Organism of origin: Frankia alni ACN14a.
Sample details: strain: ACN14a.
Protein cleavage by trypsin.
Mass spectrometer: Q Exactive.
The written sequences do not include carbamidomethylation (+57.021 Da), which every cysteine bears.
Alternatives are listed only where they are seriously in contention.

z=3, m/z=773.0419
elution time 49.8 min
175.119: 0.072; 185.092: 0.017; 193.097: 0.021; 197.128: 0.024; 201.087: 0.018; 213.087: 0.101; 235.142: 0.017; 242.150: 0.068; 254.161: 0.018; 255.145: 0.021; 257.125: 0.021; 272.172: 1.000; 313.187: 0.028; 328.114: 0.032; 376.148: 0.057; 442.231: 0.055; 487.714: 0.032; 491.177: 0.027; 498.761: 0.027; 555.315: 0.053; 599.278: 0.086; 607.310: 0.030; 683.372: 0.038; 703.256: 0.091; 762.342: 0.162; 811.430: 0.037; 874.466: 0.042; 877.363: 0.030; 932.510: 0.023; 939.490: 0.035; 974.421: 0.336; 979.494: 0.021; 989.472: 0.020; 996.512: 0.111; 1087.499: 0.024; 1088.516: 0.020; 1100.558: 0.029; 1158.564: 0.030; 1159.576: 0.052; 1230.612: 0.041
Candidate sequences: {"AAVAELQQQGYALPDYPDDPR": "very strong, 99%"}
PTMs: none
Elemental formula: C102H153N27O35
Calculated mass: 2316.1022 Da
Intensity explained: 90%
Bonds covered: 16 of 20
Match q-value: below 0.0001
Protein's organism: Frankia alni
What each peak is:
- 175.119: y1+
- 185.092: internal PD-CO
- 201.087: internal AE
- 213.087: internal PD
- 242.150: b3+
- 254.161: y2-H2O+
- 255.145: y2-NH3+
- 257.125: internal QQ
- 272.172: y2+
- 313.187: b4+
- 328.114: internal PDD
- 376.148: internal PDY
- 442.231: b5+
- 487.714: y8++
- 491.177: internal DYPD
- 555.315: b6+
- 599.278: y5+
- 683.372: b7+
- 703.256: internal PDYPDD
- 762.342: y6+
- 811.430: b8+
- 877.363: y7+
- 939.490: b9+
- 974.421: y8+
- 979.494: b10-NH3+
- 996.512: b10+
- 1087.499: y9+
- 1159.576: b11+
- 1230.612: b12+